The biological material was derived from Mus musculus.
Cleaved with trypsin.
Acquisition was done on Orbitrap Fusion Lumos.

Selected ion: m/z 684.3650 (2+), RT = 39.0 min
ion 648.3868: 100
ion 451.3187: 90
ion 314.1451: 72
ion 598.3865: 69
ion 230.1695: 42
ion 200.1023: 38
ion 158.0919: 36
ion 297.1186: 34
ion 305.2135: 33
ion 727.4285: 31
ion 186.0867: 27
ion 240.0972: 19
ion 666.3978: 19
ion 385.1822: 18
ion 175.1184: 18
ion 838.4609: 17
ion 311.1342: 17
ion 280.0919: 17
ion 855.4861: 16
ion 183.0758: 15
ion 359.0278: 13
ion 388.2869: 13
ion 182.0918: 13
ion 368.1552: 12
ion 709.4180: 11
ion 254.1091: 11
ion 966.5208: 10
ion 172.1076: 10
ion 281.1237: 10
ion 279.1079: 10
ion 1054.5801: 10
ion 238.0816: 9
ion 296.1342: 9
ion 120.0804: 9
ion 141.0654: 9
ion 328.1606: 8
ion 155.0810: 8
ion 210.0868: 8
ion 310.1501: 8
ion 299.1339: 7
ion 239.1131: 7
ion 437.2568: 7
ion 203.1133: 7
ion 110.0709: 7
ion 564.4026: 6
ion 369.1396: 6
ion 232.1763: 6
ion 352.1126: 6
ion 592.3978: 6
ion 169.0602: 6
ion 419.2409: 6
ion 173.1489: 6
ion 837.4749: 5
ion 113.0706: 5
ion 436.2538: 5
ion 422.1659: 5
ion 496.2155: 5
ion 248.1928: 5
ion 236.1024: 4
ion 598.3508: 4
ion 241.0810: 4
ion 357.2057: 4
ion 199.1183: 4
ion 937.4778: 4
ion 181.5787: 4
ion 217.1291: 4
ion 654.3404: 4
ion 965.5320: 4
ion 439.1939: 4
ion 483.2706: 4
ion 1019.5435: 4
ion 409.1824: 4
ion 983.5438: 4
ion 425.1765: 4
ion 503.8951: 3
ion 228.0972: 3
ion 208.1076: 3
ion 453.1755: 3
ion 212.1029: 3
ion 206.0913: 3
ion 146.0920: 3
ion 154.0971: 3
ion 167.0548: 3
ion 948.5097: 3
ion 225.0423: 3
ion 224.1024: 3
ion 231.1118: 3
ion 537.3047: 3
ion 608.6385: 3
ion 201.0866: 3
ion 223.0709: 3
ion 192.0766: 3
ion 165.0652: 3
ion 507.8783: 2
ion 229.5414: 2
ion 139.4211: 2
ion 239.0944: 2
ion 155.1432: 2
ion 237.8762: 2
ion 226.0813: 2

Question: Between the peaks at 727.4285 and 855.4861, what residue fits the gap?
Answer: The gap is 128.0576, which matches glutamine (Q), residue mass 128.0586.

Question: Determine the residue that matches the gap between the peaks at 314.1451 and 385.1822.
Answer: The gap comes to 71.0371. The residue that fits is alanine (A), residue mass 71.0371.

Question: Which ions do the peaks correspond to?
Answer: 451.3187 y1+ +K[TMTpro], 598.3865 y2+ +F, 727.4285 y3+ +E, 855.4861 y4+ +Q, 983.5438 y5+ +Q, 1054.5801 y6+ +A, 186.0867 b2+ +NA, 314.1451 b3+ +Q, 385.1822 b4+ +A, 709.4180 y3-H2O+, 837.4749 y4-H2O+, 838.4609 y4-NH3+, 419.2409 y4-H2O++, 965.5320 y5-H2O+, 966.5208 y5-NH3+, 483.2706 y5-H2O++, 169.0602 b2-NH3+, 296.1342 b3-H2O+, 297.1186 b3-NH3+, 368.1552 b4-NH3+, 496.2155 b5-NH3+, 158.0919 a2+, 172.1076 int AQ-CO, 200.1023 int AQ, 328.1606 int QAQ, 120.0804 imm F, 305.2135 intact tag

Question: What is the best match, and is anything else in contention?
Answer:
1. NAQAQQEFK[TMTpro]: 0.99

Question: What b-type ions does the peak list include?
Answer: b2, b3 and b4.

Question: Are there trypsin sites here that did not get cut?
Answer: No.